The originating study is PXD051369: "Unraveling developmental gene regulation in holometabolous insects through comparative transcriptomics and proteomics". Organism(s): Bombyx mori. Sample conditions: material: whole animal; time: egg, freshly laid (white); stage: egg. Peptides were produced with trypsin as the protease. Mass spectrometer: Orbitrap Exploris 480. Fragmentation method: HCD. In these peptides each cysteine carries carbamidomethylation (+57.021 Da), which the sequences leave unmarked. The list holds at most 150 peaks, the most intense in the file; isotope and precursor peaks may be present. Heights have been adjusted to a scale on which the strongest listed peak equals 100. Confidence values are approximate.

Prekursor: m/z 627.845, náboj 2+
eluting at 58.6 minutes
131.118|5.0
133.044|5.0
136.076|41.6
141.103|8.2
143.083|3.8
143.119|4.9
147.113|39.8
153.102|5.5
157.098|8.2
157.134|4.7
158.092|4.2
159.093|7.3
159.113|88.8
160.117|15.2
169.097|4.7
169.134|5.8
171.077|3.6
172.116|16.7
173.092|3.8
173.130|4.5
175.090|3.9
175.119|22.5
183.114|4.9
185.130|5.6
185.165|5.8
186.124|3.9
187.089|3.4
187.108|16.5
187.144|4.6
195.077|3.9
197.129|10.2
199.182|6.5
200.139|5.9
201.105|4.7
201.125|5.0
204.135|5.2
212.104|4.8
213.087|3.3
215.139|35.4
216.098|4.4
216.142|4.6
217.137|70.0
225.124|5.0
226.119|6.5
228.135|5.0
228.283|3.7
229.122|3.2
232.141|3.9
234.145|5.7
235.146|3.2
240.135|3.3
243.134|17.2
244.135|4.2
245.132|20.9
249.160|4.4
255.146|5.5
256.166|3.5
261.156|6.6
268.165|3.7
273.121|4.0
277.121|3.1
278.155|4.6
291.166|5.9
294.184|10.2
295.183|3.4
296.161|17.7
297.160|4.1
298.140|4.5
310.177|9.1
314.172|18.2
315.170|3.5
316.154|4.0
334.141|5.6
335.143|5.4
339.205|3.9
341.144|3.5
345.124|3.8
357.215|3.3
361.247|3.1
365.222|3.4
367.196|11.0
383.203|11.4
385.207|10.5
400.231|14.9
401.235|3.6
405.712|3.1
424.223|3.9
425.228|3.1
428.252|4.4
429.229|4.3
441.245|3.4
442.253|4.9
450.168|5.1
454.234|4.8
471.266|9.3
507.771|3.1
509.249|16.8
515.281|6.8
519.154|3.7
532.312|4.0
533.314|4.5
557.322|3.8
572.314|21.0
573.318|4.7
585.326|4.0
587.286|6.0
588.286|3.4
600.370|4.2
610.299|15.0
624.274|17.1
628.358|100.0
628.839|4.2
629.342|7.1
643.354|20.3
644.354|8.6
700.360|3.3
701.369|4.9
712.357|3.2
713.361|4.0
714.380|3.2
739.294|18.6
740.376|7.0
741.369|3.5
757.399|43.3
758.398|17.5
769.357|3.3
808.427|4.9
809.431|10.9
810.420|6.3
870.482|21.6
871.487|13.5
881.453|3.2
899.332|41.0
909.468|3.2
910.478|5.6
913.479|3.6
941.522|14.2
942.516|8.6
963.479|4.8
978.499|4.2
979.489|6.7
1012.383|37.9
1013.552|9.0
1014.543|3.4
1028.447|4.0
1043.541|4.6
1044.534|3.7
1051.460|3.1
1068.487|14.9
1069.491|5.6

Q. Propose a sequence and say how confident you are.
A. ELAALNATAPQR (confidence 0.99)

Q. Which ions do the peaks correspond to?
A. [(158.09, "y1-NH3+"), (175.12, "y1+"), (215.14, "a2+"), (216.14, "a2+ isotope"), (225.12, "b2-H2O+"), (243.13, "b2+"), (244.14, "b2+ isotope"), (256.17, "int LAA"), (296.16, "b3-H2O+"), (314.17, "b3+"), (357.22, "a4+"), (367.20, "b4-H2O+"), (383.20, "y3-NH3+"), (385.21, "b4+"), (400.23, "y3+"), (401.24, "y3+ isotope"), (471.27, "y4+"), (572.31, "y5+"), (573.32, "y5+ isotope"), (643.35, "y6+"), (644.35, "y6+ isotope"), (740.38, "y7-NH3+"), (757.40, "y7+"), (758.40, "y7+ isotope"), (870.48, "y8+"), (871.49, "y8+ isotope"), (941.52, "y9+")]

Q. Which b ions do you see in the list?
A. b2, b3 and b4.

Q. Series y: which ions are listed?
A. y1, y3, y4, y5, y6, y7, y8 and y9.

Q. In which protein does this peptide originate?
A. Nuclear pore complex protein Nup205 (A0A8R2M2J1), residues 1165 to 1176.

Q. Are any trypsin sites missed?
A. There are none.